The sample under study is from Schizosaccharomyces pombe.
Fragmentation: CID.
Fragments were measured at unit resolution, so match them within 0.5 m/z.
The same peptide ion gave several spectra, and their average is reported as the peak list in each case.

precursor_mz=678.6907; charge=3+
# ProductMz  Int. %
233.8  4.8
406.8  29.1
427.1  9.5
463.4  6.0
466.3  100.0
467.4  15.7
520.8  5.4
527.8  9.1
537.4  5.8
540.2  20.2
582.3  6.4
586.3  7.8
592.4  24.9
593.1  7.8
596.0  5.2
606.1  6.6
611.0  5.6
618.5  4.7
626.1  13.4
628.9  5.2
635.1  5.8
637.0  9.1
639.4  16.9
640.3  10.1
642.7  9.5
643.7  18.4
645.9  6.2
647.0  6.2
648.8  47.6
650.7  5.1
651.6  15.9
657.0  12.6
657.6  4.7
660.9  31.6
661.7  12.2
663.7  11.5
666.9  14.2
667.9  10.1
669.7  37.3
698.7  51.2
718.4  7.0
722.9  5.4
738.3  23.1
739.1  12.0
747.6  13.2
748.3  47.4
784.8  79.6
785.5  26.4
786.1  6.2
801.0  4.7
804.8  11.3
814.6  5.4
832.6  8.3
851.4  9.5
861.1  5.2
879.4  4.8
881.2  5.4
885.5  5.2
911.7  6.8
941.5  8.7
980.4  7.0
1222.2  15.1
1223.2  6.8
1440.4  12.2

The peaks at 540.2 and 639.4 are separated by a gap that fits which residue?
The gap is 99.2, which matches valine (V), residue mass 99.1.

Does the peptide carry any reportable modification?
Yes: cyclisation to pyroglutamate on Q1 and oxidation on M12.

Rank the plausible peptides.
Q(pyro)DEAIVVLEELM(ox)AKPPPR
Estimated confidence: 0.99

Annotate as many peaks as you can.
233.8 y4^2+, 406.8 y7^2+, 427.1 b4, 463.4 y8^2+, 466.3 y4, 467.4 y4 isotope, 527.8 y9^2+, 540.2 b5, 592.4 y10^2+, 639.4 b6, 648.8 y11^2+, 698.7 y12^2+, 738.3 b7, 748.3 y13^2+, 784.8 b14^2+, 804.8 y14^2+, 851.4 b8, 980.4 b9

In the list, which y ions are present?
y4, y7, y8, y9, y10, y11, y12, y13 and y14.

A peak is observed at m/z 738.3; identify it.
m/z 738.3 is due to b7, that is, the first 7 residues (QDEAIVV), charge 1+.

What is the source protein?
Inclusion body clearance protein IML2 (SPBC83.16c, O94699), residues 290 to 307.

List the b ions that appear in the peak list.
b4, b5, b6, b7, b8, b9 and b14.